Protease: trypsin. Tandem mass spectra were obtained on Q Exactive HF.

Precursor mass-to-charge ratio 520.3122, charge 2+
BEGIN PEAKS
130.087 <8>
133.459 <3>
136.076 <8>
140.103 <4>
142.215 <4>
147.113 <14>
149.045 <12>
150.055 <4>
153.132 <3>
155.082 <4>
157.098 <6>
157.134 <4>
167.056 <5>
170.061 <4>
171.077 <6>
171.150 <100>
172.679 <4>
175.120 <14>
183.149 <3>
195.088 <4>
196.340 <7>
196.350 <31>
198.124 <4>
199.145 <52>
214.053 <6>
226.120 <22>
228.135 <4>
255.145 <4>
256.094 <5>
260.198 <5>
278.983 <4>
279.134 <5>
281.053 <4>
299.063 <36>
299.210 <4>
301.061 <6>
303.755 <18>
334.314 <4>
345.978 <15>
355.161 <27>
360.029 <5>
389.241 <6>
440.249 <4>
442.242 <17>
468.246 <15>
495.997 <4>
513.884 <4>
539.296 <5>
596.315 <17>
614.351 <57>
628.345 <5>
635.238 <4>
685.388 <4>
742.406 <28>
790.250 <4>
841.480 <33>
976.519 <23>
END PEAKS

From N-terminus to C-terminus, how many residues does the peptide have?
Residues: 10.

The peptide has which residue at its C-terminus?
Lysine, written K.

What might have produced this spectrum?
VVVGAPQEIK (0.99)

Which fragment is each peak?
ion	m/z
a2	171.150
y5	614.351
b2	199.145
y8	841.480
y7	742.406
int. PQE	355.161
int. PQ	226.120
int. PQEI	468.246
y1	147.113
y1-NH3	130.087
int. VG	157.098
y3	389.241
y2	260.198
int. VGA	228.135
y6	685.388
int. PQ-CO	198.124

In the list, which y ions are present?
y1, y2, y3, y5, y6, y7 and y8.

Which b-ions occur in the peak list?
b2.

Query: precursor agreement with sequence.
theoretical_mz=520.3109; error=+2.4 ppm.